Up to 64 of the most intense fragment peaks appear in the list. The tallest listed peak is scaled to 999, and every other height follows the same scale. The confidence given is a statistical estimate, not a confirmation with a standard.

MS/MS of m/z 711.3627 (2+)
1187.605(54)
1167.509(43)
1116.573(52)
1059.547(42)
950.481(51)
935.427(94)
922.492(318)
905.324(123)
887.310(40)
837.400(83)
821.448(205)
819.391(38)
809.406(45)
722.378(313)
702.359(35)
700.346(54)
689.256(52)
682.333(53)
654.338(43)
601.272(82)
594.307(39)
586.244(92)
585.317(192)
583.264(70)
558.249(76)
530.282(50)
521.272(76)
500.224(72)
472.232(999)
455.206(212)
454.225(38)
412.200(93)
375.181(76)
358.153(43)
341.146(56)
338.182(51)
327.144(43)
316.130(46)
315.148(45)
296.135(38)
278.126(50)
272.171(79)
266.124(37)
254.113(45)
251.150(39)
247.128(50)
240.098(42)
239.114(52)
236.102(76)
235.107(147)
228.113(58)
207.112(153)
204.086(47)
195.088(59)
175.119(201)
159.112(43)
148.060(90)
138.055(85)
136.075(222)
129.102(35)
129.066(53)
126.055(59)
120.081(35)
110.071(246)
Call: YAAGHTVHLPPCR
Assignment confidence: confident
PTMs: none
Calculated monoisotopic mass: 1420.7034 Da
Organism: Homo sapiens
Marked peaks: y1 = 175.119 | y2 = 278.126 | y3 = 375.181 | y4 = 472.232 | y5 = 585.317 | y6 = 722.378 | y7 = 821.448 | y8 = 922.492 | y9 = 1059.547 | y9++ = 530.282 | y10 = 1116.573 | y11 = 1187.605 | y11++ = 594.307 | b2 = 235.107 | b5 = 500.224 | b6 = 601.272 | b7 = 700.346 | b8 = 837.400 | b9 = 950.481 | y3-NH3 = 358.153 | y4-H2O = 454.225 | y4-NH3 = 455.206 | y9-H2O++ = 521.272 | b6-H2O = 583.264 | b7-H2O = 682.333 | b8-H2O = 819.391 | a2 = 207.112 | a8 = 809.406 | parent-H2O++ = 702.359 | internal AG = 129.066 | internal GH = 195.088 | internal HT = 239.114 | internal HL = 251.150 | internal AGH = 266.124 | internal GHT = 296.135 | internal HTV = 338.182 | imm(H) = 110.071 | imm(Y) = 136.075

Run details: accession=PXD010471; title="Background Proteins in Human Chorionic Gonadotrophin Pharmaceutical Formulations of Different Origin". This one is from Homo sapiens. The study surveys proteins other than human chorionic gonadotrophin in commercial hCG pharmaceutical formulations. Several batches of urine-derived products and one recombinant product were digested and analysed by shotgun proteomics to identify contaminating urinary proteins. The proteins underwent trypsin digestion. Spectra were acquired by HCD fragmentation; the instrument was Q Exactive.